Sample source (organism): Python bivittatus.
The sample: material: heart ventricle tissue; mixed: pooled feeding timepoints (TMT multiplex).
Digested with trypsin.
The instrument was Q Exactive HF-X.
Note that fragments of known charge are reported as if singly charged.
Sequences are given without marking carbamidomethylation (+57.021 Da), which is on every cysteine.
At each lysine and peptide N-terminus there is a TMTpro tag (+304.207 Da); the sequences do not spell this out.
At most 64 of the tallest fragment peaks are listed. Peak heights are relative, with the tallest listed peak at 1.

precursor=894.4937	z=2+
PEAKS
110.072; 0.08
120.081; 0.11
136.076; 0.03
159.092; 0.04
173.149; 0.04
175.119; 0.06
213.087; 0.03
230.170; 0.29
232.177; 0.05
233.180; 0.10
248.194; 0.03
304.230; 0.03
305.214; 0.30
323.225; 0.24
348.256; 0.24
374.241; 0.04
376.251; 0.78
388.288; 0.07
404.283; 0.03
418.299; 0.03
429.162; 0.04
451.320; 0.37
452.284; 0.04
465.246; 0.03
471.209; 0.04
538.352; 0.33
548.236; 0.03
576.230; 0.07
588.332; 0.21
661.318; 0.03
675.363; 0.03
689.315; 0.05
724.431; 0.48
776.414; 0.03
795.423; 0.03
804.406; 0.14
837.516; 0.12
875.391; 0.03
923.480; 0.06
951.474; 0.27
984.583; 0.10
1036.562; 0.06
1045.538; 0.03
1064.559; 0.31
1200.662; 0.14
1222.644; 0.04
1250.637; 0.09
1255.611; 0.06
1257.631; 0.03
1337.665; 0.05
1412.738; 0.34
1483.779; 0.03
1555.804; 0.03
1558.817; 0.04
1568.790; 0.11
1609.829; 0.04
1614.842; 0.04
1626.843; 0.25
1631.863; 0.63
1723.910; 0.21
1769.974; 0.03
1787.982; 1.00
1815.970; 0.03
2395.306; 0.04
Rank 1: APDSQ(deam)FIWSK
Confidence in the match: almost certain
PTMs: deamidation on Q5 | Chemical formula: C71[13C]14H128N14[15N]4O23 | Theoretical neutral mass: 1786.9751 Da | Explained intensity: 67% | Backbone bonds with an ion: 8 of 9 | Source protein: Myomesin-1-like (LOC103061972, A0A9F2QWU4) | Position in protein: 1160-1169 | Taxon: Python bivittatus | Precursor neutral mass: 1786.973 Da | Stretches of unproven order: P2-D3
Fragment annotation:
* 451.320 = y1
* 538.352 = y2
* 724.431 = y3
* 837.516 = y4
* 984.583 = y5
* 1200.662 = y7
* 1412.738 = y9
* 376.251 = b1
* 588.332 = b3
* 675.363 = b4
* 804.406 = b5
* 951.474 = b6
* 1064.559 = b7
* 1250.637 = b8
* 1337.665 = b9
* 348.256 = a1
* 776.414 = a5
* 923.480 = a6
* 1036.562 = a7
* 1222.644 = a8
* 1787.982 = prec
* 213.087 = internal PD
* 429.162 = internal PDSQ(deam)
* 576.230 = internal PDSQ(deam)F
* 689.315 = internal PDSQ(deam)FI
* 120.081 = F immonium
* 159.092 = W immonium
* 305.214 = whole tag